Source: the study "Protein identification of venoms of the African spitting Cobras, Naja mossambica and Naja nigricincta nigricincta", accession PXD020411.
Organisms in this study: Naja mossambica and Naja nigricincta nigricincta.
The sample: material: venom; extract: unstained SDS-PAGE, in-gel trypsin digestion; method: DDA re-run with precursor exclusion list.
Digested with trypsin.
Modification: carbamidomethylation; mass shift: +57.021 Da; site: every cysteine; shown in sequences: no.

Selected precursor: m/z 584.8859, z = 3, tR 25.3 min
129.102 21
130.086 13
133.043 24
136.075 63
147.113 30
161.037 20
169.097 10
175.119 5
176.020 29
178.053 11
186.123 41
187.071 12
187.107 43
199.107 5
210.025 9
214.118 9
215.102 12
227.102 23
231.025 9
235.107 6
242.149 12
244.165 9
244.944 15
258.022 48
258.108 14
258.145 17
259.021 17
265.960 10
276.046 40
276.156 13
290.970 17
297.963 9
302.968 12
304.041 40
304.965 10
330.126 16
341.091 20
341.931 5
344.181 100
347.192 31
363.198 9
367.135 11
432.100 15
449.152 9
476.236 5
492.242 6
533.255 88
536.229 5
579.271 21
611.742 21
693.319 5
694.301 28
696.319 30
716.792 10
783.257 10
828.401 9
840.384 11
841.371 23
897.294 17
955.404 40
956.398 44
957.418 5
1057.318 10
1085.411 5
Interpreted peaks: 147.113 y1 +K | 276.156 y2 +E | 347.192 y3 +A | 476.236 y4 +E | 533.255 y5 +G | 696.319 y6 +Y | 1085.411 y9 +DNC | 611.742 y10++ +H | 716.792 y12++ +Q[Ammonia-loss]V | 432.100 b3 +CCQ[Ammonia-loss] | 783.257 b6 +VHD | 897.294 b7 +N | 449.152 b7++ | 1057.318 b8 +C | 129.102 y1-H2O | 130.086 y1-NH3 | 258.145 y2-H2O | 133.043 a1 | 258.108 int(GEA) | 367.135 int(HDN) | 136.075 imm Y
Call: CCQ[Ammonia-loss]VHDNCYGEAEK (confidence 75%)
Neutral mass: 1751.636 Da